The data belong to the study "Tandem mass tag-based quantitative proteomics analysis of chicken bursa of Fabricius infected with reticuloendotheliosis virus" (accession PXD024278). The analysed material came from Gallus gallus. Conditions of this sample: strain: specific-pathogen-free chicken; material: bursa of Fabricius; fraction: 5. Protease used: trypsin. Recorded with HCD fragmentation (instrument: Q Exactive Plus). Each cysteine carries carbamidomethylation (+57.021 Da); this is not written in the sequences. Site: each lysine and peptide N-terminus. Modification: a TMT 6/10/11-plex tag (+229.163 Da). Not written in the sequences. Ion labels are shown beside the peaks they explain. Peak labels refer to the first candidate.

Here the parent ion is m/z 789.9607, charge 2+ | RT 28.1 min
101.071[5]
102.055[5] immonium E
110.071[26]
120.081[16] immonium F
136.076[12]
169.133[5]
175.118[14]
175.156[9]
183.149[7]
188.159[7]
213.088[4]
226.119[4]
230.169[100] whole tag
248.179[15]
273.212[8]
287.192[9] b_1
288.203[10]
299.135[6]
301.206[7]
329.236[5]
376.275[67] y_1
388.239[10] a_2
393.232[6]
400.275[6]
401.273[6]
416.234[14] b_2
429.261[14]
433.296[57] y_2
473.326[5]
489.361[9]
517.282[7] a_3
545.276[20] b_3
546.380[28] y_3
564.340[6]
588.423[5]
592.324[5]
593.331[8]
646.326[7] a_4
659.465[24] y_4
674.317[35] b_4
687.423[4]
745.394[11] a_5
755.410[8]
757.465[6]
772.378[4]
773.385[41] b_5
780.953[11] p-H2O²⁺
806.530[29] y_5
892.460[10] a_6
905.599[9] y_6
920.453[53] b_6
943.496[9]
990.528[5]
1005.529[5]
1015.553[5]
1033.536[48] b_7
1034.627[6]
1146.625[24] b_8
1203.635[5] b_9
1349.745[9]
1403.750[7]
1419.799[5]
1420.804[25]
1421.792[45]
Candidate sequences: {"GEEEVFLIGK": "99%"}
Formula: C67[13C]8H121N13[15N]2O21
Precursor mass error: -0.1 ppm
Share of listed intensity explained: 64%
Measured neutral mass: 1577.907 Da